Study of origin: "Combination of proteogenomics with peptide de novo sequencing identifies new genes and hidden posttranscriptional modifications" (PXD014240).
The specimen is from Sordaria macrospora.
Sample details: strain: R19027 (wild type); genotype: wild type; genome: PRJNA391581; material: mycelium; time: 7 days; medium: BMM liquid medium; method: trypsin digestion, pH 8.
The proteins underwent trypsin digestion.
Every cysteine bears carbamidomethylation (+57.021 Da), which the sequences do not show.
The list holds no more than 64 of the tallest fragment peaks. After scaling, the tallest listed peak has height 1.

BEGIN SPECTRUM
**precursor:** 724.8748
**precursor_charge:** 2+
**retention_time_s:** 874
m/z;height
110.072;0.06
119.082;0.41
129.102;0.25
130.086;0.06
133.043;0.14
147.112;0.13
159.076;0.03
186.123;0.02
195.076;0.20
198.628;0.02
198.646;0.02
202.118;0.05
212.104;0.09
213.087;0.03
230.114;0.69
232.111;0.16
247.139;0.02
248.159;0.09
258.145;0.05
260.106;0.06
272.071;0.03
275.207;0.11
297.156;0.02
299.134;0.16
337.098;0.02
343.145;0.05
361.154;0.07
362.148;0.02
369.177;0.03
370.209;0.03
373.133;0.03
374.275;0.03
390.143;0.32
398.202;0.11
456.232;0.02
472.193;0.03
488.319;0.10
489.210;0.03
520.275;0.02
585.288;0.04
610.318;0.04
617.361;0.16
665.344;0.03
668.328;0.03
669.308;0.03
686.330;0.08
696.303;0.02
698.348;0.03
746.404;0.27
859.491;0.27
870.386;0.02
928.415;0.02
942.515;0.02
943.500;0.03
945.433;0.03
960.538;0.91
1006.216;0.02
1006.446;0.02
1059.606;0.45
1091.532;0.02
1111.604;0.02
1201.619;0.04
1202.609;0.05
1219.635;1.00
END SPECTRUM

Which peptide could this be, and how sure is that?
{"TQCVTLEENVKK": 0.99}

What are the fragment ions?
y1 (147.112); y2 (275.207); y3 (374.275); y4 (488.319); y5 (617.361); y6 (746.404); y7 (859.491); y8 (960.538); y9 (1059.606); y10 (1219.635); y10²⁺ (610.318); b2 (230.114); b3 (390.143); b4 (489.210); y1-H2O (129.102); y1-NH3 (130.086); y8-H2O (942.515); y8-NH3 (943.500); y10-H2O (1201.619); y10-NH3 (1202.609); y11-H2O²⁺ (665.344); b2-H2O (212.104); b2-NH3 (213.087); a2 (202.118); a3 (362.148); int CV-CO (232.111); int CV (260.106); int CVT-H2O (343.145); int CVT (361.154); int EEN (373.133); imm C(cam) (133.043)

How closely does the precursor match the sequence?
Using the theoretical m/z of 724.8743, one obtains an error of +0.7 ppm.

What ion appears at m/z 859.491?
m/z 859.491 = y7; the last 7 residues (LEENVKK), charge 1+.

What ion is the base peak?
The ion y10 gives the peak at m/z 1219.635; it corresponds to the last 10 residues (CVTLEENVKK), charge 1+.